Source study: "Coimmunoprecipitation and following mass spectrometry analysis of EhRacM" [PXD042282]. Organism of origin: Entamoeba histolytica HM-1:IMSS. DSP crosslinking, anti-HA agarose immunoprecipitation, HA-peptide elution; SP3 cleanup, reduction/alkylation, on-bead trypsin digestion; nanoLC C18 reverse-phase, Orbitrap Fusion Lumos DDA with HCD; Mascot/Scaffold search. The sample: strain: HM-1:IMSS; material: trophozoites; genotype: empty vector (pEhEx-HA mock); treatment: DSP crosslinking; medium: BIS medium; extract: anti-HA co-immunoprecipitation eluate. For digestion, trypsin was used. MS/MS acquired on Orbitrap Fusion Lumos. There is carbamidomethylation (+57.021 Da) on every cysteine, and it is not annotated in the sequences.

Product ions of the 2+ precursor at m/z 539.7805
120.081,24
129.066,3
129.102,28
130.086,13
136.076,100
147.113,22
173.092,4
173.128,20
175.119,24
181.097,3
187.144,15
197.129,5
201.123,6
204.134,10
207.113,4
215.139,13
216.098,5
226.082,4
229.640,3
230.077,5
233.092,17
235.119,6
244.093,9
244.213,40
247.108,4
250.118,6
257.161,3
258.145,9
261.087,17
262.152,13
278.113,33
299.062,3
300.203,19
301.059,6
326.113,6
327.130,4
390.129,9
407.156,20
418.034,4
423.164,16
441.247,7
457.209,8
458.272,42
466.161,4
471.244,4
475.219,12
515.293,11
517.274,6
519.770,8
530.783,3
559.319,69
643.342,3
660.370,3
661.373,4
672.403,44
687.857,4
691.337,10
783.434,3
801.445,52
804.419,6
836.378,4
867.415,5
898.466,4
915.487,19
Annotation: y1 +R = 175.119, y4 +PSV = 458.272, y4++ = 229.640, y5 +T = 559.319, y6 +I = 672.403, y7 +E = 801.445, y8 +N = 915.487, b2 +YN = 278.113, b3 +E = 407.156, y2-NH3 = 257.161, y4-NH3 = 441.247, y7-H2O = 783.434, y8-NH3 = 898.466, b2-NH3 = 261.087, b3-NH3 = 390.129, a2 = 250.118, IT-CO internal = 187.144, IT-H2O internal = 197.129, IT internal = 215.139, NE-CO internal = 216.098, NE-H2O internal = 226.082, NE internal = 244.093, immonium Y = 136.076
Potential peptides:
1) YNEITPSVR: firm
Explained intensity: 57%
Backbone bonds with an ion: 6 of 8
Protein: Copine, putative (EHI_192760, C4M916)
Protein positions: 139-147
Taxon: Entamoeba histolytica
Neutral mass: 1077.546 Da